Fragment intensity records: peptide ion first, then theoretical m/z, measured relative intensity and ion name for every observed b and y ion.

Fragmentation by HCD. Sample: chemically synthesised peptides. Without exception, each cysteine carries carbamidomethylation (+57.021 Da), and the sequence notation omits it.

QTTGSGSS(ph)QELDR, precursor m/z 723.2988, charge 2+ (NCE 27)
- 175.12	640 = y1
- 230.11	710 = b2
- 290.15	620 = y2
- 403.23	750 = y3
- 529.71	350 = y9++
- 532.27	480 = y4
- 558.22	210 = y10++
- 608.75	440 = y11++
- 660.33	310 = y5
- 827.33	350 = y6
- 971.38	1000 = y8
- 1058.42	480 = y9
- 1115.44	850 = y10
- 1216.48	970 = y11

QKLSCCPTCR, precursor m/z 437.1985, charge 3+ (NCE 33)
- 175.12	100 = y1
- 257.16	10 = b2
- 267.13	150 = y4++
- 309.16	50 = b5++
- 335.15	80 = y2
- 347.14	10 = y5++
- 370.24	20 = b3
- 436.20	190 = y3
- 457.28	60 = b4
- 533.25	1000 = y4
- 591.26	20 = y9++
- 617.31	90 = b5
- 693.28	130 = y5
- 853.31	20 = y6
- 940.34	50 = y7
- 1053.43	20 = y8

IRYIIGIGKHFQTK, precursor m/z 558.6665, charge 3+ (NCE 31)
- 147.11	600 = y1
- 248.16	410 = y2
- 270.19	80 = b2
- 330.68	690 = y5++
- 358.73	50 = b6++
- 376.22	160 = y3
- 394.72	160 = y6++
- 423.24	540 = y7++
- 433.26	50 = b3
- 479.78	80 = y8++
- 508.29	220 = y9++
- 523.29	460 = y4
- 546.34	500 = b4
- 564.83	80 = y10++
- 576.36	130 = b10++
- 649.89	190 = b11++
- 659.42	240 = b5
- 660.35	890 = y5
- 702.90	180 = y12++
- 713.92	410 = b12++
- 716.45	1000 = b6
- 764.44	270 = b13++
- 788.44	150 = y6
- 829.53	460 = b7
- 845.46	580 = y7
- 886.55	270 = b8
- 1014.65	340 = b9

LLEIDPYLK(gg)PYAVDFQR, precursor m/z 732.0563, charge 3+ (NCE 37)
- 175.12	60 = y1
- 227.18	250 = b2
- 303.18	20 = y2
- 356.22	140 = b3
- 450.25	220 = y3
- 469.30	10 = b4
- 498.25	30 = y8++
- 565.27	80 = y4
- 584.33	20 = b5
- 619.32	40 = y9++
- 664.34	90 = y5
- 735.38	170 = y6
- 805.92	30 = y12++
- 844.45	40 = b7
- 898.44	120 = y7
- 995.49	1000 = y8
- 1237.63	120 = y9
- 1350.72	60 = y10
- 1513.78	10 = y11
- 1610.83	20 = y12

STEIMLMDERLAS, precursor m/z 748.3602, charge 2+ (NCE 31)
- 106.05	20 = y1
- 177.09	40 = y2
- 189.09	210 = b2
- 318.13	830 = b3
- 431.21	440 = b4
- 446.27	110 = y4
- 562.25	200 = b5
- 575.31	450 = y5
- 589.80	20 = y10++
- 603.78	80 = b10++
- 675.34	90 = b6
- 690.34	400 = y6
- 821.38	790 = y7
- 934.47	840 = y8
- 1065.51	1000 = y9
- 1178.59	260 = y10
- 1206.55	70 = b10
- 1307.63	90 = y11
- 1319.63	30 = b11

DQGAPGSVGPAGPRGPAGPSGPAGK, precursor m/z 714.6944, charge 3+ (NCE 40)
- 147.11	60 = y1
- 204.13	230 = y2
- 244.09	720 = b2
- 275.17	60 = y3
- 301.11	1000 = b3
- 372.15	30 = b4
- 372.22	200 = y4
- 429.25	160 = y5
- 516.28	40 = y6
- 603.32	40 = y14++
- 613.33	80 = y7
- 670.35	80 = y8
- 687.37	70 = y16++
- 715.88	180 = y17++
- 765.41	60 = y18++
- 808.93	40 = y19++
- 837.44	90 = y20++
- 838.44	30 = y10
- 885.97	150 = y21++
- 895.46	40 = y11
- 1148.62	50 = y13
- 1205.64	40 = y14
- 1276.68	20 = y15
- 1373.73	40 = y16
- 1430.75	60 = y17

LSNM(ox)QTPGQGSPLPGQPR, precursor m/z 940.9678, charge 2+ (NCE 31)
- 175.12	40 = y1
- 201.12	40 = b2
- 272.17	160 = y2
- 315.17	70 = b3
- 400.23	40 = y3
- 457.25	60 = y4
- 462.20	70 = b4
- 554.30	560 = y5
- 691.31	60 = b6
- 764.44	240 = y7
- 851.47	40 = y8
- 908.49	200 = y9
- 1036.55	60 = y10
- 1093.57	50 = y11
- 1190.63	1000 = y12
- 1291.68	160 = y13
- 1327.63	30 = b13
- 1419.73	50 = y14